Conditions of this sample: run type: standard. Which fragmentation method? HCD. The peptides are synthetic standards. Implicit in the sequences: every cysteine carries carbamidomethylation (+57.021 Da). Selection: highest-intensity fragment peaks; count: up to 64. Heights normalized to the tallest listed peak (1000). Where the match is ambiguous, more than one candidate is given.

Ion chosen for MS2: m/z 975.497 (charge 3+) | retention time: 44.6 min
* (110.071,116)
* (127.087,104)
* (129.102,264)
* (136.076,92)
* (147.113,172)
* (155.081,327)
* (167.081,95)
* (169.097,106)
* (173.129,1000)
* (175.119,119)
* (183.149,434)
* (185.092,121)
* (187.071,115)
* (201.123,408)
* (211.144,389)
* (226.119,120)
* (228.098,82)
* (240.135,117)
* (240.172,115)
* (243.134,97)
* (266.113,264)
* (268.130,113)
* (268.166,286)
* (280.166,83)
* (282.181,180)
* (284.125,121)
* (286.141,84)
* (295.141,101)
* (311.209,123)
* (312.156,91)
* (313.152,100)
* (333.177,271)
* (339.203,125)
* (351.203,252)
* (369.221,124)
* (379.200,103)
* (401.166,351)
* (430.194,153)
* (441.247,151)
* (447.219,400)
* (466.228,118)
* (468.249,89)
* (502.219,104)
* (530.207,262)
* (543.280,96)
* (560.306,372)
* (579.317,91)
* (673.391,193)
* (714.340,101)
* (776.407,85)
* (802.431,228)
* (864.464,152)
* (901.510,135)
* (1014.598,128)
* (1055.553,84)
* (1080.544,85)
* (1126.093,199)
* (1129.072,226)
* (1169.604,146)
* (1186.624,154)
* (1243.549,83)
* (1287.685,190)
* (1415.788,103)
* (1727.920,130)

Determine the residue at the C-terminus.
That is lysine (K).

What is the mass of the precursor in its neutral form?
2923.469 Da; that is (m/z − 1.00728) times 3.

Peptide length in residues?
A total of 28 residues.

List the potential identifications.
SLEGPLAPSTDEPSQKTGDLVEILNGEK (99%)

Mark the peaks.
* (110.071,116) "none"
* (127.087,104) "internal GP-28"
* (129.102,264) "y1-18"
* (136.076,92) "none"
* (147.113,172) "y1"
* (155.081,327) "internal GP"
* (167.081,95) "internal PS-18"
* (169.097,106) "internal AP"
* (173.129,1000) "a2"
* (175.119,119) "none"
* (183.149,434) "internal PL-28"
* (185.092,121) "internal PS"
* (187.071,115) "internal EG"
* (201.123,408) "b2"
* (211.144,389) "internal PL"
* (226.119,120) "none"
* (228.098,82) "none"
* (240.135,117) "none"
* (240.172,115) "none"
* (243.134,97) "internal LE"
* (266.113,264) "internal EGP-18"
* (268.130,113) "internal PST-18"
* (268.166,286) "internal GPL"
* (280.166,83) "none"
* (282.181,180) "internal PLA"
* (284.125,121) "internal EGP"
* (286.141,84) "internal PST"
* (295.141,101) "internal PSQ-18"
* (311.209,123) "none"
* (312.156,91) "b3-18"
* (313.152,100) "internal PSQ"
* (333.177,271) "y3"
* (339.203,125) "internal GPLA"
* (351.203,252) "none"
* (369.221,124) "none"
* (379.200,103) "none"
* (401.166,351) "internal PSTD"
* (430.194,153) "y4-17"
* (441.247,151) "internal PSQK"
* (447.219,400) "y4"
* (466.228,118) "b5-18"
* (468.249,89) "none"
* (502.219,104) "none"
* (530.207,262) "internal PSTDE"
* (543.280,96) "y5-17"
* (560.306,372) "y5"
* (579.317,91) "b6-18"
* (673.391,193) "y6"
* (714.340,101) "none"
* (776.407,85) "none"
* (802.431,228) "y7"
* (864.464,152) "y16^2"
* (901.510,135) "y8"
* (1014.598,128) "y9"
* (1055.553,84) "none"
* (1080.544,85) "y20^2"
* (1126.093,199) "none"
* (1129.072,226) "y21^2"
* (1169.604,146) "y11-17"
* (1186.624,154) "y11"
* (1243.549,83) "none"
* (1287.685,190) "y12"
* (1415.788,103) "y13"
* (1727.920,130) "y16"

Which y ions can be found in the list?
y1, y3, y4, y5, y6, y7, y8, y9, y11, y12, y13, y16, y20 and y21.

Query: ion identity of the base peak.
The peak at m/z 173.129 is the ion a2, which here means the first 2 residues (SL), charge 1+, minus CO.